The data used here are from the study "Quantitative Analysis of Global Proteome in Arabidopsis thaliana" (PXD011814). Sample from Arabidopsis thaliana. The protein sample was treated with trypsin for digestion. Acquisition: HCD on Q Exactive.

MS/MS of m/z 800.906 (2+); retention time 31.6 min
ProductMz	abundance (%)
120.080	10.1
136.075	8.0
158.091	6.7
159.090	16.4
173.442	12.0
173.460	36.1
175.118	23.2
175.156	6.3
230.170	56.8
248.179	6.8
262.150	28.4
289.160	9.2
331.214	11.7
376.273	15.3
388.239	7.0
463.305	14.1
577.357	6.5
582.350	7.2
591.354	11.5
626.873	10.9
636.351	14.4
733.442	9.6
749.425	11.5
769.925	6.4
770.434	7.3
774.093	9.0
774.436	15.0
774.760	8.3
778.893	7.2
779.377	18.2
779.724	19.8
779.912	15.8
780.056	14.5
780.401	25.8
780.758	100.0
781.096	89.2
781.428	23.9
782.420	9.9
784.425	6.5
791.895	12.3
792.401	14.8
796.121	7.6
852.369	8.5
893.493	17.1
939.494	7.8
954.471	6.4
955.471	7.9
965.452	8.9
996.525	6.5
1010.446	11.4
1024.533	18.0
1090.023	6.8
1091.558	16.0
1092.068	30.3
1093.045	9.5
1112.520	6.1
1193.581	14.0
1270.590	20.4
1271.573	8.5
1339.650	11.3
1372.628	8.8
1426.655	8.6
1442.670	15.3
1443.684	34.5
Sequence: (tmt)-TGTFLGSMWESR
Match confidence: confident
Elemental formula: C68[13C]4H110N17[15N]O21S
Calculated mass: 1599.7918 Da
Matched intensity: 28%
Cleavages seen: 9 of 11
Neutral mass: 1599.797 Da
Order taken from the database: G6-S7, W9-E10
Peak annotations:
y1	175.118
y2	262.150
y7	852.369
y8	965.452
y9	1112.520
y11	1270.590
b1	331.214
b2	388.239
b4	636.351
b7	893.493
b8	1024.533
b10	1339.650
y1-NH3	158.091
p-H2O²⁺	791.895
p-NH3²⁺	792.401
F immonium	120.080
W immonium	159.090
cleaved tag	230.170